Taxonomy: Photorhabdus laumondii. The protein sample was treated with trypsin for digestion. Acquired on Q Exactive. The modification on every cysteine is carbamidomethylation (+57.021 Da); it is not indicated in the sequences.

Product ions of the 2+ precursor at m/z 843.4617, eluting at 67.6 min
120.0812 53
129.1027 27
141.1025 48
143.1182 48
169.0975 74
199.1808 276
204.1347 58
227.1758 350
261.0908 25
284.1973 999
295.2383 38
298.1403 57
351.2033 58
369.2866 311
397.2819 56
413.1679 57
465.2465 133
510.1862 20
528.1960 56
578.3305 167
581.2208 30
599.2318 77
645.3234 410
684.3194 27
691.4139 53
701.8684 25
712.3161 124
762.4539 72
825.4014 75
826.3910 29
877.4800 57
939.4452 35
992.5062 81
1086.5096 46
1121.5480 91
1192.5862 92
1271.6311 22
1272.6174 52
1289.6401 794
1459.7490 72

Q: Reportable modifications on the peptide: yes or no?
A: No, nothing to report.

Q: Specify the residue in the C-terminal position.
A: Lysine, symbol K.

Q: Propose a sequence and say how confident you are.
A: LLGLPAEDDAIINFGK
Reliability: 99%

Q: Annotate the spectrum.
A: {"b_3": 284.20, "y_12": 1289.64, "y_12++": 645.32, "b_2": 227.18, "a_4": 369.29, "a_2": 199.18, "y_5": 578.33, "y_4": 465.25, "y_11": 1192.59, "y_10": 1121.55, "y_9": 992.51, "int. PAEDDA": 599.23, "int. PA": 169.10, "y_14": 1459.75, "y_7": 762.45, "y_3": 351.20, "y_2": 204.13, "int. PAE": 298.14, "y_8": 877.48, "int. PAED": 413.17, "b_4": 397.28, "int. PAEDD": 528.20, "immonium F": 120.08, "y_6": 691.41, "y_12-NH3": 1272.62, "int. PA-CO": 141.10, "y_1-H2O": 129.10, "y_13++": 701.87, "y_12-H2O": 1271.63}